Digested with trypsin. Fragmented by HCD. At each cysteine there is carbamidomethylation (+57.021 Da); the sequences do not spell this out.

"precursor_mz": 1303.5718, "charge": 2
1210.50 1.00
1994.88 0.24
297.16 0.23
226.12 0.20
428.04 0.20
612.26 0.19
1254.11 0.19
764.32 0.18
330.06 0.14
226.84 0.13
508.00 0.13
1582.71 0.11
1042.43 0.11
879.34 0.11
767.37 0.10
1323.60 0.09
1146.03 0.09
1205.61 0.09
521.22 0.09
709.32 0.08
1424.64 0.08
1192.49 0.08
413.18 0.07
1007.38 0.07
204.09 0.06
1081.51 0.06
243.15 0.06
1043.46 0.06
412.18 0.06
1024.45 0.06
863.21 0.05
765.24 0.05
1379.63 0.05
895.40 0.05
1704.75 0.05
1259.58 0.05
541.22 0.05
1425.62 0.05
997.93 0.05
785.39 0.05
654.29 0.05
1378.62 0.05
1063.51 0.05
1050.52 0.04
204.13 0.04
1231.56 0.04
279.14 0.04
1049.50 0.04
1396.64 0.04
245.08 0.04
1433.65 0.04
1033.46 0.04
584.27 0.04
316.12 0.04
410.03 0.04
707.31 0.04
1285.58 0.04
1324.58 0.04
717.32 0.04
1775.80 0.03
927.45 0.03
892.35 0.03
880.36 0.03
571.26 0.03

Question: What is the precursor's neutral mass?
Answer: A neutral mass of 2605.129 Da follows from (m/z − 1.00728) × 2.

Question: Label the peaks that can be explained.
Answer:
1210.50  y(11)
1994.88  y(18)
297.16  internal APQ
226.12  internal PQ
612.26  b(6)
764.32  y(7)
1582.71  y(15)
1042.43  y(9)
879.34  y(8)
1323.60  y(12)
1146.03  y(21)++
521.22  y(5)
709.32  b(7)
1424.64  y(13)
1192.49  y(11)-H2O
1024.45  b(9)
1379.63  b(13)-NH3
895.40  b(8)
541.22  b(5)
997.93  y(18)++
1378.62  b(13)-H2O
204.13  y(2)
1396.64  b(13)
245.08  b(2)
1033.46  y(19)++
584.27  a(6)
316.12  b(3)
707.31  y(6)

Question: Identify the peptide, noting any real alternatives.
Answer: DEAPQAPWEGTTIPAYDGWSDDGK - 0.99

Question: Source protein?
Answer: Hydrogenase-2 large chain (hybC, P0ACE1), residues 338 to 361.

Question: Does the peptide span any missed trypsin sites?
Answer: No, none.

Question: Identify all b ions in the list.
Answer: b2, b3, b5, b6, b7, b8, b9 and b13.